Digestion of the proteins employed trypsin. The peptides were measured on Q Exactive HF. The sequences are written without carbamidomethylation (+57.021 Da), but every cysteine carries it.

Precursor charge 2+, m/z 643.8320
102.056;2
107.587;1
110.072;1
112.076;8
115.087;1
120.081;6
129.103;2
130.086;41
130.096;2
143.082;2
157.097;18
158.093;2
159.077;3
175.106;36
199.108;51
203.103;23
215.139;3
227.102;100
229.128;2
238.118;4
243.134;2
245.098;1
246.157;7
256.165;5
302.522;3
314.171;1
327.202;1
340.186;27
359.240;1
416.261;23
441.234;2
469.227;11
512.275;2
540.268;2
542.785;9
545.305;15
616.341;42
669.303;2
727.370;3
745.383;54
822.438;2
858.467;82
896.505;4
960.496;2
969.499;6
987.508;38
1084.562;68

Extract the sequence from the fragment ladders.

Precursor m/z = 643.8320, charge = 2+, neutral mass = 1285.649 Da.

y series, reading in from the C-terminus, initial value water plus a proton (19.018):
y2 246.157: +227.139 = a gap (could be A + R, or L/I + N, or Q + V, in either order)
y3 359.240: +113.083 = L/I
y4 416.261: +57.021 = G
y5 545.305: +129.044 = E
y6 616.341: +71.036 = A
y7 745.383: +129.042 = E
y8 858.467: +113.084 = L/I
y9 987.508: +129.041 = E
y10 1084.562: +97.054 = P
How far from the last y ion to MH+? 202.09 = a gap (could be A + M, or T + T, in either order)

The steps fix {202.09}PELEAEGL{227.139}, where a mass stands for residues that they leave open. L is written for L/I.

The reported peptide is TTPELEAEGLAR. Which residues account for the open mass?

Gap 202.09 -> TT (202.095)
Gap 227.139 -> AR (227.138)
Calculated mass 1285.651 Da; observed 1285.649 Da.

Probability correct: 99%
Labelled peaks: immonium E (102.056); y1-NH3+ (158.093); a2+ (175.106); int(TP) (199.108); b2+ (203.103); int(EL-CO) (215.139); int(PE) (227.102); y2-NH3+ (229.128); int(EL) (243.134); y2+ (246.157); int(LEA) (314.171); int(PEL) (340.186); y3+ (359.240); y4+ (416.261); int(TPEL) (441.234); int(PELE) (469.227); int(PELEA) (540.268); y10++ (542.785); y5+ (545.305); y6+ (616.341); y7-H2O+ (727.370); y7+ (745.383); y8+ (858.467); y9-H2O+ (969.499); y9+ (987.508); y10+ (1084.562)